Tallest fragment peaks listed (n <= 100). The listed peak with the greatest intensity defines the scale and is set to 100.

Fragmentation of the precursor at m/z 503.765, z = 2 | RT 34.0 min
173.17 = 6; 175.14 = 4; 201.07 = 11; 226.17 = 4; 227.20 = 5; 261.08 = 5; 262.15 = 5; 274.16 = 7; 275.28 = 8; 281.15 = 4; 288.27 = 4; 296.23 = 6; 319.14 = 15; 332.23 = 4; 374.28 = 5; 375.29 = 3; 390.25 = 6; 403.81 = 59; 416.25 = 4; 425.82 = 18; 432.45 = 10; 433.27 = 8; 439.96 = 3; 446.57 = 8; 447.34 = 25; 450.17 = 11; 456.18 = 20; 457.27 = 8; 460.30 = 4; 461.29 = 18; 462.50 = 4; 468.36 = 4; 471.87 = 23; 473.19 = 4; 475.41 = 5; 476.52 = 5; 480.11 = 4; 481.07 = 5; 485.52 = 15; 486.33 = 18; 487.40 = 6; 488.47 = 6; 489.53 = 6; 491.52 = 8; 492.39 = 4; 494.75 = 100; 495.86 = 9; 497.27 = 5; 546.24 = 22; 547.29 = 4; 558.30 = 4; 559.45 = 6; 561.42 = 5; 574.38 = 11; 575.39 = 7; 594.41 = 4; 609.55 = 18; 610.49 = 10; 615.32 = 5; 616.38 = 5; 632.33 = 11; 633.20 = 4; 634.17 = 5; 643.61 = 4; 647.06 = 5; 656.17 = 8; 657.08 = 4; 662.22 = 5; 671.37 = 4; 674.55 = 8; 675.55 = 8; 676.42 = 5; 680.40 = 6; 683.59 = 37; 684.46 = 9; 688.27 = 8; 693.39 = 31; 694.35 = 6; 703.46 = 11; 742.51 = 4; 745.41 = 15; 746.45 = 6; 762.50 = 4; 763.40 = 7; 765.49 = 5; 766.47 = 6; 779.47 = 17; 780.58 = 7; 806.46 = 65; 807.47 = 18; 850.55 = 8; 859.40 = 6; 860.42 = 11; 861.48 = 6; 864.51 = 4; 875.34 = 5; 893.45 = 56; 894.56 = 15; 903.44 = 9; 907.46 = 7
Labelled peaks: y2 +DK (262.15) | y3 +G (319.14) | y5 +NI (546.24) | y6 +M(ox) (693.39) | y7 +L (806.46) | y7++ (403.81) | y8 +S (893.45) | y8++ (447.34) | b2 +IS (201.07) | b4 +LM(ox) (461.29) | b6 +NI (688.27) | b7 +G (745.41) | b8 +D (860.42) | b3-H2O (296.23) | b5-NH3 (558.30) | b6-NH3 (671.37) | a2 (173.17) | precursor-H2O++ (494.75) | y6 isotope (694.35) | b7 isotope (746.45) | y7 isotope (807.47) | b8 isotope (861.48) | y8 isotope (894.56)
Leading candidate: ISLM(ox)NIGDK
Match confidence: 99%
Modifications: oxidation on M4
Theoretical neutral mass: 1005.5165 Da
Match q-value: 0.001
Observed mass: 1005.515 Da
Residues whose order the peaks leave open: N5-I6

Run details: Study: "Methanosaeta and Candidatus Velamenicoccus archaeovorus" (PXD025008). The sample: run type: fraction series; organism: Methanosaeta and Candidatus Velamenicoccus archaeovorus (enrichment culture); material: cells; medium: methanogenic medium with limonene as carbon source; fraction: gel slice 10. Proteolytic enzyme: trypsin. MS2 spectra: CID, acquired on LTQ Orbitrap Velos. Fragment masses are of low resolution, good to about 0.5 m/z.